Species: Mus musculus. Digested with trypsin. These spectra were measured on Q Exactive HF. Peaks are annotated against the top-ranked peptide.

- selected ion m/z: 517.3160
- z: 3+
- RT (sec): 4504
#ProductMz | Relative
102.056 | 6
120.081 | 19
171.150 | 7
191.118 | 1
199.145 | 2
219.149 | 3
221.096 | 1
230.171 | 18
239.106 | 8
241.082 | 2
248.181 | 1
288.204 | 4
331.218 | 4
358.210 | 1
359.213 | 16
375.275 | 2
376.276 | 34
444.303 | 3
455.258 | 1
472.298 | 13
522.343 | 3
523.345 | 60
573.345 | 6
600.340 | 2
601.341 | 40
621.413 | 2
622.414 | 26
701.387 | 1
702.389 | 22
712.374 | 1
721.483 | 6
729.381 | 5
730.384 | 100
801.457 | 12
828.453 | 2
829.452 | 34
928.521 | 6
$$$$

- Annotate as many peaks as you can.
  730.384 [b4]; 523.345 [y2]; 601.341 [b3]; 376.276 [y1]; 829.452 [b5]; 622.414 [y3]; 702.389 [a4]; 120.081 [F immonium]; 230.171 [tag ion]; 359.213 [b1]; 472.298 [b2]; 801.457 [a5]; 171.150 [int. VV-28]; 721.483 [y4]; 102.056 [E immonium]; 928.521 [b6]; 573.345 [a3]; 331.218 [a1]; 444.303 [a2]; 199.145 [int. VV]; 712.374 [b4-18]

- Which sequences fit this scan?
  (tmt)-ELEEVVVFK(tmt)
Assignment confidence: near certain, 99%

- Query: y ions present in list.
  y1, y2, y3 and y4.